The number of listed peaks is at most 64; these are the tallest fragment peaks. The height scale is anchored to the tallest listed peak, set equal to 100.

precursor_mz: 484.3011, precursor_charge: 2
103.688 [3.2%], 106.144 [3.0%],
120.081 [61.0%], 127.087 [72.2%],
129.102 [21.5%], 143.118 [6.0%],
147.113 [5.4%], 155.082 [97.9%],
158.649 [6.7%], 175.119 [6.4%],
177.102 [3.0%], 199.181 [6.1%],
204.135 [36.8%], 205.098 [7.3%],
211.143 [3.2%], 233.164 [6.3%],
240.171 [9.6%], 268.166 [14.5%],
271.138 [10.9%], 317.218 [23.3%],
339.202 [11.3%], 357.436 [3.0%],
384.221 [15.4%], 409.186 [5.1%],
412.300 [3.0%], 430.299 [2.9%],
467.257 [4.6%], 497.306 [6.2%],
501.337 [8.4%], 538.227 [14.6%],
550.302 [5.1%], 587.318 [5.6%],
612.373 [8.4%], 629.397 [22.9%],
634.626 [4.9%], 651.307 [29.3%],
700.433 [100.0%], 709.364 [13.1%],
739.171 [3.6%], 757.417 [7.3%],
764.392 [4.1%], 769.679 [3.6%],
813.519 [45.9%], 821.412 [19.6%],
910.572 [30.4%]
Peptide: GPIAQALIGK (prob. 99%)
Theoretical neutral mass: 966.5862 Da; Precursor error: +1.5 ppm; Cleavages seen: 9 of 9; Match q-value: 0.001; Protein match: Enolase (eno, P0A6Q1); Measured neutral mass: 966.588 Da; Peptide ends: one end was not made by the enzyme; Residues the ladder does not order: none
Identified fragments:
- y1, 147.113
- y2, 204.135
- y3, 317.218
- y4, 430.299
- y5, 501.337
- y6, 629.397
- y7, 700.433
- y8, 813.519
- y9, 910.572
- b2, 155.082
- b3, 268.166
- b4, 339.202
- b5, 467.257
- y1-H2O, 129.102
- y6-NH3, 612.373
- a2, 127.087
- a3, 240.171
- int PI, 211.143
- int AQA, 271.138
- int IAQA, 384.221

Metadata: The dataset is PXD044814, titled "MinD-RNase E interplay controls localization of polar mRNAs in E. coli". The sample analysed here came from Escherichia coli. Recorded for this sample: strain: chi1488 (minicell-producing); material: minicells (cell poles); extract: anti-GFP pull-down of MS2-GFP-bound RNA, on-bead tryptic digest. Proteins were proteolysed with trypsin. MS/MS acquired on Q Exactive Plus. Where isotope peaks gave a fragment's charge, it was converted to its singly charged m/z.